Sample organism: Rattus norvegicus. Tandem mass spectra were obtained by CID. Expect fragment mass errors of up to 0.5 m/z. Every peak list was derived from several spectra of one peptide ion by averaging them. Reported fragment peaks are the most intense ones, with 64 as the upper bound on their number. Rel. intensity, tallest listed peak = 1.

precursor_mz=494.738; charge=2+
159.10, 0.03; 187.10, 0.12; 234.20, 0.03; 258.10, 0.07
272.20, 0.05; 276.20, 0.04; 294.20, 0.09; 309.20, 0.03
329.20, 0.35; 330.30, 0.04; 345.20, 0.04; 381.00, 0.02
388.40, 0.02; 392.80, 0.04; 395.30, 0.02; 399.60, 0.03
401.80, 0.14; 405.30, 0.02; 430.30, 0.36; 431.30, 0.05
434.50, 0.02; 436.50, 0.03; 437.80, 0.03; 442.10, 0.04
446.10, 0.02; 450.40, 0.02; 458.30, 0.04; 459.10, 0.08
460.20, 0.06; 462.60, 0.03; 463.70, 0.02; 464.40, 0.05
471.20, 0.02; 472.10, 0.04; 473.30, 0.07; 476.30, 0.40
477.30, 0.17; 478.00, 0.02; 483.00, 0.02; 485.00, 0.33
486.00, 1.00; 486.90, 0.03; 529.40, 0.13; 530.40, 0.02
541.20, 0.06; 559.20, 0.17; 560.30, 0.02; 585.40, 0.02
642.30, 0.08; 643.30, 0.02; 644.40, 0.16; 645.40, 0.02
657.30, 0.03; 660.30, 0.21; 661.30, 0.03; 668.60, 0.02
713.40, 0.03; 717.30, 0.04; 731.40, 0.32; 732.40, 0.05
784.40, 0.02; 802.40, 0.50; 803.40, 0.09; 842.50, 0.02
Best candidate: GEASDVTGPR
Est. probability: 99%
PTMs: none; Elemental formula: C39H65N13O17; Calculated mass: 987.4621 Da; Explained intensity: 69%; Source protein: Sodium/potassium/calcium exchanger 2 (Slc24a2, O54701); Protein positions: 69-78; Protein's organism: Rattus norvegicus; Residues the ladder does not order: G1-E2, P9-R10
Annotated peaks: p-H2O(2+) at 486.00, y8 at 802.40, y4 at 430.30, y3 at 329.20, y7 at 731.40, b7 at 660.30, b6 at 559.20, y6 at 644.40, y8(2+) at 401.80, y5 at 529.40, b2 at 187.10, y8+i at 803.40, b7-H2O at 642.30, b3 at 258.10, b5 at 460.20, b6-H2O at 541.20, y7+i at 732.40, y4+i at 431.30, y2 at 272.20, b4 at 345.20, b5-H2O at 442.10, b8 at 717.30, b7+i at 661.30, a2 at 159.10, y7-H2O at 713.40, y6+i at 645.40, b6+i at 560.30, y8-H2O at 784.40, y5+i at 530.40